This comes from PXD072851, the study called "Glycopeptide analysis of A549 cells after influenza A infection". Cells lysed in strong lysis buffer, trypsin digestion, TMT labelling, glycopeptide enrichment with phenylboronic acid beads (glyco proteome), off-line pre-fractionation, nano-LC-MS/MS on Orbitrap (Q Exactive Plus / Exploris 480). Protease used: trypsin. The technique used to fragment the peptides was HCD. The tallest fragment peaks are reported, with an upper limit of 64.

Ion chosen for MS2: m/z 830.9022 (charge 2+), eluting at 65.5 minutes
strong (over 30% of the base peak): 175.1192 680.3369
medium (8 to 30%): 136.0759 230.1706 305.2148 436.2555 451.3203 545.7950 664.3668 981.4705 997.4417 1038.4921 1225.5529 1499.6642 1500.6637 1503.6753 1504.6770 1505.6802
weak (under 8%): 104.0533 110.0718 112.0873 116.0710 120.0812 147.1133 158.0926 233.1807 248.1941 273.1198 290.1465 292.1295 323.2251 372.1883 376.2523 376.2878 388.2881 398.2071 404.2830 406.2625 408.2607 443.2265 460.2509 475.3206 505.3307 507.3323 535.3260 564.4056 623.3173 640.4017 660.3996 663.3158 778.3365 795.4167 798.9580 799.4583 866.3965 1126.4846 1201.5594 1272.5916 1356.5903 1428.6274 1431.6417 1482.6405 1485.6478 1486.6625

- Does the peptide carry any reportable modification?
  Yes, the peptide has a TMTpro tag on the N-terminus.

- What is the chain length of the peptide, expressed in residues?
  Its length is 12 residues.

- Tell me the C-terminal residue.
  That is arginine (R).

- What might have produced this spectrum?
  (tmtpro)-MVEMADGYAVDR
Certainty: confident, 99%

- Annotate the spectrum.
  {"104.0533": "immonium M", "112.0873": "immonium R-17", "136.0759": "immonium Y", "158.0926": "y(1)-17", "175.1192": "y(1)", "273.1198": "y(2)-17", "290.1465": "y(2)", "292.1295": "internal-GYA", "305.2148": "cleaved tag", "372.1883": "y(3)-17", "408.2607": "a(1)", "436.2555": "b(1)", "443.2265": "y(4)-17", "460.2509": "y(4)", "507.3323": "a(2)", "535.3260": "b(2)", "623.3173": "y(5)", "663.3158": "y(6)-17", "664.3668": "b(3)", "680.3369": "y(6)", "778.3365": "y(7)-17", "866.3965": "y(8)", "981.4705": "b(6)", "997.4417": "y(9)", "1038.4921": "b(7)", "1126.4846": "y(10)", "1201.5594": "b(8)", "1225.5529": "y(11)", "1272.5916": "b(9)"}

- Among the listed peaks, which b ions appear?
  b1, b2, b3, b6, b7, b8 and b9.

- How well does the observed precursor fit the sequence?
  The theoretical value, m/z 830.9033, yields a relative error of -1.4 ppm.

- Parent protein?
  Heterogeneous nuclear ribonucleoprotein L (HNRNPL, P14866, Homo sapiens), residues 423 to 434.